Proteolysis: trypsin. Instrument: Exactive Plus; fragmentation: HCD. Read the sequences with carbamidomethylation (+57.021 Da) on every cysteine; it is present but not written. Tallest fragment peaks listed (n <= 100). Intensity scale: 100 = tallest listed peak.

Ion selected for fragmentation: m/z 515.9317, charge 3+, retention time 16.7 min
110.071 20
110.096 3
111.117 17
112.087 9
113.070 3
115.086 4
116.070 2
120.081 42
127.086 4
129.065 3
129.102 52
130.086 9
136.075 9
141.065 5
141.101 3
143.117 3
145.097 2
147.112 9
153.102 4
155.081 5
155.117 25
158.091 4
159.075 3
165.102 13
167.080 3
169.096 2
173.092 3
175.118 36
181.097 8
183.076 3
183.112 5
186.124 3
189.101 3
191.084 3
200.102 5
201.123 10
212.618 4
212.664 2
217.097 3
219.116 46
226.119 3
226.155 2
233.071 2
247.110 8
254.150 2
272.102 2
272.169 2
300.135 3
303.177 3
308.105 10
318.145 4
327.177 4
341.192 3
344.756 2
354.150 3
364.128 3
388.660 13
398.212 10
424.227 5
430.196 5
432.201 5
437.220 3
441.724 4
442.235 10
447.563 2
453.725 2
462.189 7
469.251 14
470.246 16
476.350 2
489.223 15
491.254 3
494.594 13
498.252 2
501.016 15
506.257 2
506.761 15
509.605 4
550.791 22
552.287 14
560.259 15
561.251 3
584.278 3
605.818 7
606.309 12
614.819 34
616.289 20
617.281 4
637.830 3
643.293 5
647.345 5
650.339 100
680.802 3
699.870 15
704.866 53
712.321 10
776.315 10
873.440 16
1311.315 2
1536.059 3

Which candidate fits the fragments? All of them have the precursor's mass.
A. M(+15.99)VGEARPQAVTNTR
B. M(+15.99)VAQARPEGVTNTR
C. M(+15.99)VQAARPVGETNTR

It's B: M(+15.99)VAQARPEGVTNTR. The counts of b and y ions that match are 5 for A, 11 for B and 8 for C.

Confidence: 0.99
Peaks accounted for: y1 +R = 175.118; y4 +TNT = 491.254; y6 +GV = 647.345; y8 +PE = 873.440; y8²⁺ = 437.220; y10²⁺ +AR = 550.791; y11²⁺ +Q = 614.819; y12²⁺ +A = 650.339; y13²⁺ +V = 699.870; b2 +M(+15.99)V = 247.110; b3 +A = 318.145; y1-NH3 = 158.091; y9-NH3²⁺ = 506.761; y11-H2O²⁺ = 605.818; y11-NH3²⁺ = 606.309; b2-CH4SO = 183.112; b3-CH4SO = 254.150; b3-H2O = 300.135; a2 = 219.116; parent-CH4SO³⁺ = 494.594; imm(R-NH3) = 112.087